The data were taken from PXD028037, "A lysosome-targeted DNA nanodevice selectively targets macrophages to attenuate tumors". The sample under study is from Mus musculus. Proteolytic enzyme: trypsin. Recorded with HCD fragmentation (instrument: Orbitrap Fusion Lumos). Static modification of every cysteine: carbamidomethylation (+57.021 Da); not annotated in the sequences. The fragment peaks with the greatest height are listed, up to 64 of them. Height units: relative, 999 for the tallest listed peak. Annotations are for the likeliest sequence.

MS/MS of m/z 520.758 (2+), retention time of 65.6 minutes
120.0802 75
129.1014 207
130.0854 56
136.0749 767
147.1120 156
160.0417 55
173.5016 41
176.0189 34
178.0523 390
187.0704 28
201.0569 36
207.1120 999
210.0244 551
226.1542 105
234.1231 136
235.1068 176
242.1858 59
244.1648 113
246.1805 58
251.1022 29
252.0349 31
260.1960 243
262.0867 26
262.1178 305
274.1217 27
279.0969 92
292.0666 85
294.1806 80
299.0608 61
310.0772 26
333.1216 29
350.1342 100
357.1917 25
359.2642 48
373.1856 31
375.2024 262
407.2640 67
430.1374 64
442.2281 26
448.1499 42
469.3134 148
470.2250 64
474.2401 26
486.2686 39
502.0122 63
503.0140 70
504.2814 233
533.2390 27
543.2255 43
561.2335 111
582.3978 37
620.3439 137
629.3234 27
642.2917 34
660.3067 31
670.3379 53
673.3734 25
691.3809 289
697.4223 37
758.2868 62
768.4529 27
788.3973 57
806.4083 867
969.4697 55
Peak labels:
ion	m/z
y1	147.11
y2	246.18
y3	359.26
y5	620.34
y6	691.38
y7	806.41
y8	969.47
b2	235.11
b3	350.13
y1-H2O	129.10
y1-NH3	130.09
y6-H2O	673.37
y7-H2O	788.40
a2	207.11
internal-DA	187.07
internal-YD-CO	251.10
internal-TC	262.09
internal-CL	274.12
internal-YD	279.10
internal-ATC	333.12
internal-DATC	448.15
internal-TCLV	474.24
imm Y	136.07
Matches:
  AYDATCLVK, probability 99%
PTMs: only the fixed ones; Elemental formula: C45H73N11O15S; Theoretical neutral mass: 1039.5008 Da; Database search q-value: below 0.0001; Protein: S-formylglutathione hydrolase (Esd, Q9R0P3); Protein positions: 201-209; Organism: Mus musculus; Stretches of unproven order: T5-C6